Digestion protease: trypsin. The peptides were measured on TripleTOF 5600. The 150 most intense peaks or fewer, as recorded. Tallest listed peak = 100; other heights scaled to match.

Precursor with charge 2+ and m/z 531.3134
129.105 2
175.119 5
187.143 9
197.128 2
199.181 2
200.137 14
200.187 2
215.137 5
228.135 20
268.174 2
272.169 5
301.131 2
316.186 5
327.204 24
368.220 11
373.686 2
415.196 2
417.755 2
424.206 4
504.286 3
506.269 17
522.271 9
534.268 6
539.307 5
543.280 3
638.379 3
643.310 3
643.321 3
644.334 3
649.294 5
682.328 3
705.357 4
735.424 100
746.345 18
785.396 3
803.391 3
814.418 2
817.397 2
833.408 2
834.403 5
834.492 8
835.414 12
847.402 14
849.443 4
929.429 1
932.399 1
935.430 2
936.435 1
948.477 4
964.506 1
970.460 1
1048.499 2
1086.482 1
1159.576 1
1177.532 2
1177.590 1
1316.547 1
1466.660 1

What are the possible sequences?
NLVPVGHLGR
Confidence: almost certain, 98%

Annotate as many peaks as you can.
y1: 175.119
y5: 539.307
y6: 638.379
y7: 735.424
y7 2+: 368.220
y8: 834.492
y8 2+: 417.755
b2: 228.135
b3: 327.204
y5-NH3: 522.271
a2: 200.137
internal-VP: 197.128

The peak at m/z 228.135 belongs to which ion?
Ion b2 is the peak at m/z 228.135: the first 2 residues (NL), charge 1+.